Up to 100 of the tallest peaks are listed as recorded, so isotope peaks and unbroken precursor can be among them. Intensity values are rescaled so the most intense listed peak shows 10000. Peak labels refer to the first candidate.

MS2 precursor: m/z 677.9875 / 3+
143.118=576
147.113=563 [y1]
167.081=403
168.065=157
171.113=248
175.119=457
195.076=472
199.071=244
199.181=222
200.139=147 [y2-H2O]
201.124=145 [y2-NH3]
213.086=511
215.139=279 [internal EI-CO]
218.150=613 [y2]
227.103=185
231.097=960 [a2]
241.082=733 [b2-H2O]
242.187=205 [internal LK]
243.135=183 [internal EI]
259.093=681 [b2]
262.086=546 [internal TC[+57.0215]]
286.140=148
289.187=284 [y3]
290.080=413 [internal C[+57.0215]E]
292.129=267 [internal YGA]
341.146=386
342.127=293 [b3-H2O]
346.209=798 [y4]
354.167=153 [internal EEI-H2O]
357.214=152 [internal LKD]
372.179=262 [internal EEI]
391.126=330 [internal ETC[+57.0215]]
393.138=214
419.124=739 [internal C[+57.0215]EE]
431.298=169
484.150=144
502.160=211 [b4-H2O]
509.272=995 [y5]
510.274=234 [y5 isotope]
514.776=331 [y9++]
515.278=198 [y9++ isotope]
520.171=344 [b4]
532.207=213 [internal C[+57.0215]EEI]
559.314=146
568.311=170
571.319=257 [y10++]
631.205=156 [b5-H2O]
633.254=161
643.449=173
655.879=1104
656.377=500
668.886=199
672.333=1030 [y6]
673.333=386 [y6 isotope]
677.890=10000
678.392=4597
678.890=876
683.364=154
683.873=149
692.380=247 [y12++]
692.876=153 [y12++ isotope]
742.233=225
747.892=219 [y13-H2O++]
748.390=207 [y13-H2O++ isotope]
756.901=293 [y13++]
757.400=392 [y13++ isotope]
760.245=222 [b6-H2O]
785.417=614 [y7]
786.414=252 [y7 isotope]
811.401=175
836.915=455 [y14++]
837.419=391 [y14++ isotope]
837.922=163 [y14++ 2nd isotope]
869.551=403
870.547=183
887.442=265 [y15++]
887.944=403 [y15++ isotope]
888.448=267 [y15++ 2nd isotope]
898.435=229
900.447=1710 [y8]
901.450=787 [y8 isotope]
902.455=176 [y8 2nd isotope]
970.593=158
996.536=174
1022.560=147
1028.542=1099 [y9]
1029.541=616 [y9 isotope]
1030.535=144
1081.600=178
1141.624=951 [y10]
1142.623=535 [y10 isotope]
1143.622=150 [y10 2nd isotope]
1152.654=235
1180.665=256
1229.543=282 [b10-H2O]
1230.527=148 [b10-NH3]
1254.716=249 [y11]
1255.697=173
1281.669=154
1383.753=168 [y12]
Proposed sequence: EETC[+57.0215]EEILKDLYYGAAK
Match confidence: 99%
Alternative assignments: none found
Elemental formula: C89H138N20O32S | Share of listed intensity explained: 49% | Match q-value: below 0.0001 | Measured neutral mass: 2030.941 Da
Probable co-eluting peptide: AVVGGNAFSHESGIHQDGFLKNPLTYEIITPELVGVKK (6+), giving 171.113 b2; 431.298 y4; 643.449 y6; 869.551 y8; 970.593 y9

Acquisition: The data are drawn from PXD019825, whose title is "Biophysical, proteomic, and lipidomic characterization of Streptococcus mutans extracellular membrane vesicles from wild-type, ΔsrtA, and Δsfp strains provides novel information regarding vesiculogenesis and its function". Organism: Streptococcus mutans serotype C. Recorded for this sample: material: cytoplasmic membrane; medium: Terleckyj defined medium; genotype: srtA deletion. Digestion protease: trypsin. Measured on Q Exactive HF.